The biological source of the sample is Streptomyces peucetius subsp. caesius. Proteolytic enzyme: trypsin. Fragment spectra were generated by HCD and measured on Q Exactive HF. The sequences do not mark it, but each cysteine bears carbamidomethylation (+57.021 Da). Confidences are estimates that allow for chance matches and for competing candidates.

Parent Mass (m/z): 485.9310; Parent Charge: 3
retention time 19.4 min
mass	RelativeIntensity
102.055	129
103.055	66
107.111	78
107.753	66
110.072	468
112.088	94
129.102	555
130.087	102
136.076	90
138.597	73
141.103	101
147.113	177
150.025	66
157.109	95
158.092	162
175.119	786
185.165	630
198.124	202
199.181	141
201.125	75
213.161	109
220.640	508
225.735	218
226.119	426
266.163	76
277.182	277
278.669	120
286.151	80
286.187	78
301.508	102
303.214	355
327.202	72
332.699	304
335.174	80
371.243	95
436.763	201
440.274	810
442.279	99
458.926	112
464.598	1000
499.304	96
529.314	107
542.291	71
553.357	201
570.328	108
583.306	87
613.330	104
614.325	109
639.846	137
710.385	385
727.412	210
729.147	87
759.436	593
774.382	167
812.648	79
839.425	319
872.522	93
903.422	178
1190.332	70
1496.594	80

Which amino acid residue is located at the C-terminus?
The residue is arginine (R).

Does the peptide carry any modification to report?
Yes; oxidation on M4.

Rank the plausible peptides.
* LLRM(ox)EDELHKR | confident, 99%

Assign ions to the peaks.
{"102.055": "imm(E)", "110.072": "imm(H)", "112.088": "imm(R-NH3)", "157.109": "y1-H2O", "158.092": "y1-NH3", "175.119": "y1", "199.181": "a2", "220.640": "y3++", "277.182": "y4++", "286.187": "y2-NH3", "303.214": "y2", "332.699": "y5-H2O++", "440.274": "y3", "464.598": "precursor-CH4SO+++", "553.357": "y4", "710.385": "b6-CH4SO", "774.382": "b6", "839.425": "b7-CH4SO", "903.422": "b7"}

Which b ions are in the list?
b6 and b7.

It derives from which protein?
ATP-dependent Clp protease ATP-binding subunit (OGH68_20580, A0ABY6ICN5), residues 503 to 513.

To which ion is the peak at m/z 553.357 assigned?
The ion y4 accounts for m/z 553.357: the last 4 residues (LHKR), charge 1+.

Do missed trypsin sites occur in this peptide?
2 missed, following R3 and K10.